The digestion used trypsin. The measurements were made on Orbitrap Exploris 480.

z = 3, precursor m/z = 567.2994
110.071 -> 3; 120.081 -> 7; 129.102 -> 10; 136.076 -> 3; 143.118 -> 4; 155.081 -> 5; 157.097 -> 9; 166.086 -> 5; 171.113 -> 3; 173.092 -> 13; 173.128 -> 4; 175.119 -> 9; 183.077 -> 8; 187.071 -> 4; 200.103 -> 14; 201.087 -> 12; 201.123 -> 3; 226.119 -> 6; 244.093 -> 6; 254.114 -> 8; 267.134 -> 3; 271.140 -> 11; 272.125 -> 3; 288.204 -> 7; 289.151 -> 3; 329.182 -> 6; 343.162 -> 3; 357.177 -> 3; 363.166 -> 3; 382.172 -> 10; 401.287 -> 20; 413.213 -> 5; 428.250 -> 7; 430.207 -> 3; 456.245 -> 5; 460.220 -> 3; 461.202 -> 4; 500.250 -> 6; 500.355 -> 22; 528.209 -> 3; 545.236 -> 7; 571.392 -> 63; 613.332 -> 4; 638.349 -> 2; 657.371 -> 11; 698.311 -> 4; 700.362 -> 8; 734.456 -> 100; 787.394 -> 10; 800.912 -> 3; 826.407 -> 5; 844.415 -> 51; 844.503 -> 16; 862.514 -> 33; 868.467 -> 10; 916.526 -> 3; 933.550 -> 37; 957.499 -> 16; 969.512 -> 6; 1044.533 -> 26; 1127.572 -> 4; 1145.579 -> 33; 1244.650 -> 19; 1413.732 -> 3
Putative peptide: VGEGIVTSIGSSLSHEK
Confidence in the match: 99%
Mods: none
Elemental formula: C72H122N20O27
Mass error: -1.4 ppm
Explained intensity: 32%
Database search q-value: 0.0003
Ion assignments: H immonium (110.071) | a2+ (129.102) | b2+ (157.097) | internal GEG (244.093) | b4+ (343.162) | internal GEGI (357.177) | y3+ (413.213) | a5+ (428.250) | b5+ (456.245) | y4+ (500.250) | y5+ (613.332) | b7-H2O+ (638.349) | y6+ (700.362) | y7+ (787.394) | y16++ (800.912) | y8-H2O+ (826.407) | y8+ (844.415) | y9+ (957.499) | y10+ (1044.533) | y11-H2O+ (1127.572) | y11+ (1145.579) | y12+ (1244.650)